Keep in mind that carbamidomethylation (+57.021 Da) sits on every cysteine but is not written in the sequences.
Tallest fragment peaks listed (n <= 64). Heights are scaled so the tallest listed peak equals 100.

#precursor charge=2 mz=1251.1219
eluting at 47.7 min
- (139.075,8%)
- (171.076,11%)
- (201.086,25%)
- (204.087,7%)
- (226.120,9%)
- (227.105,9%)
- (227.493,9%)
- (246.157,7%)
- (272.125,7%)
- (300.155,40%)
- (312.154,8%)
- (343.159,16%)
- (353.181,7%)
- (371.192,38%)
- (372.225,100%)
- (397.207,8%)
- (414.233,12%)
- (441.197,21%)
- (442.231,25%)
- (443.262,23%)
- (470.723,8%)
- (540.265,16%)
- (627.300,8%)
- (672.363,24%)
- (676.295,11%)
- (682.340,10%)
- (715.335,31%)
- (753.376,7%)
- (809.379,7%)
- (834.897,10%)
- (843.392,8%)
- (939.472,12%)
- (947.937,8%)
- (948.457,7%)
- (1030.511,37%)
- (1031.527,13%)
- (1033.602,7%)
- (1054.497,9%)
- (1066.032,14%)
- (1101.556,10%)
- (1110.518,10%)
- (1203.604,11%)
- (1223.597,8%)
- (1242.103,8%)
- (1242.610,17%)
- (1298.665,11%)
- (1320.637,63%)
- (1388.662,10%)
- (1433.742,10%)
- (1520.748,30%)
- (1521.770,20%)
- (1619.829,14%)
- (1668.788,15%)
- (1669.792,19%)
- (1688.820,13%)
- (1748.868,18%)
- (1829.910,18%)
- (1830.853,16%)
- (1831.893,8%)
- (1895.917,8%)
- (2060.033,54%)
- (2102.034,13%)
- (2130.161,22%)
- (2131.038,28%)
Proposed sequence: AEVAAPDVEVSLPSVEVDTQAPGAK plus a sodium ion in place of a proton (+21.982 Da), site not determined
Confidence in the match: 0.90
Source protein: AHNAK nucleoprotein 2 (AHNAK2, A0A3Q1MK97) | Neutral mass: 2500.229 Da
Peak labels: 372.225 [y4]; 443.262 [y5]; 672.363 [y7]; 1223.597 [y12]; 1320.637 [y13]; 1433.742 [y14]; 1520.748 [y15]; 1619.829 [y16]; 1748.868 [y17]; 2060.033 [y20]; 1030.511 [y20 2+]; 2131.038 [y21]; 1066.032 [y21 2+]; 1101.556 [y22 2+]; 201.086 [b2]; 300.155 [b3]; 371.192 [b4]; 442.231 [b5]; 753.376 [b8]; 1829.910 [b18]; 353.181 [b4-H2O]; 414.233 [a5]; 1242.103 [p-H2O 2+]; 1242.610 [p-NH3 2+]; 226.120 [internal APG]; 312.154 [internal PDV]; 441.197 [internal PDVE]; 540.265 [internal PDVEV]; 627.300 [internal PDVEVS]

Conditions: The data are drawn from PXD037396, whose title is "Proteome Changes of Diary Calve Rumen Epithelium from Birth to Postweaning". The sample was taken from Bos taurus. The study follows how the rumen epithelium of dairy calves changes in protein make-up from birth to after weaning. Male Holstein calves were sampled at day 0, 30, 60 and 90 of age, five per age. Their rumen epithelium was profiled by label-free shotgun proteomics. The sample was digested using trypsin. Run on Q Exactive HF, fragmented with HCD.